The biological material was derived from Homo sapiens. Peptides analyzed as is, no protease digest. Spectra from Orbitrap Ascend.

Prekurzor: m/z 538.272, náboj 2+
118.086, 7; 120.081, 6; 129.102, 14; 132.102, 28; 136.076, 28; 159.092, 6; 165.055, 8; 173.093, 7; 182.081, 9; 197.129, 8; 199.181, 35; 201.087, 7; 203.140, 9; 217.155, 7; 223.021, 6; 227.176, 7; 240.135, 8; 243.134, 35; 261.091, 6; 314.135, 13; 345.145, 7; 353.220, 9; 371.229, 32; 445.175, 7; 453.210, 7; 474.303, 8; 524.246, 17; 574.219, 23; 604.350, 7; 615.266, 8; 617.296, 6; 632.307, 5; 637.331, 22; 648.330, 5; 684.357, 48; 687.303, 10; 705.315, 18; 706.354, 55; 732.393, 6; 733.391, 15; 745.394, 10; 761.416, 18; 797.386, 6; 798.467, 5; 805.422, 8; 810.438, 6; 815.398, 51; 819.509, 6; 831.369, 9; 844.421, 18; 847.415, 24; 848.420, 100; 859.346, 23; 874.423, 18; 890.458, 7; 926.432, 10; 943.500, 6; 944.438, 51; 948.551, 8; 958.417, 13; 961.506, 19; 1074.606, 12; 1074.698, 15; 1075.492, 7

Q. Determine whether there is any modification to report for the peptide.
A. No reportable modification.

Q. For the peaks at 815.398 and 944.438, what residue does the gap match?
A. That is a gap of 129.040, so it matches glutamate (E) (residue mass 129.043).

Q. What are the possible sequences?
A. KELPTDMEL
Estimated probability: 0.99

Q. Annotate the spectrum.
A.
944.438: b8
815.398: b7
684.357: b6
243.134: y2-H2O
371.229: b3
132.102: y1
574.219: PTDME internal
705.315: y6
314.135: PTD internal
687.303: y6-H2O
926.432: b8-H2O
353.220: b3-H2O
240.135: b2-H2O
445.175: PTDM internal
797.386: b7-H2O

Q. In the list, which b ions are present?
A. b3, b6, b7 and b8.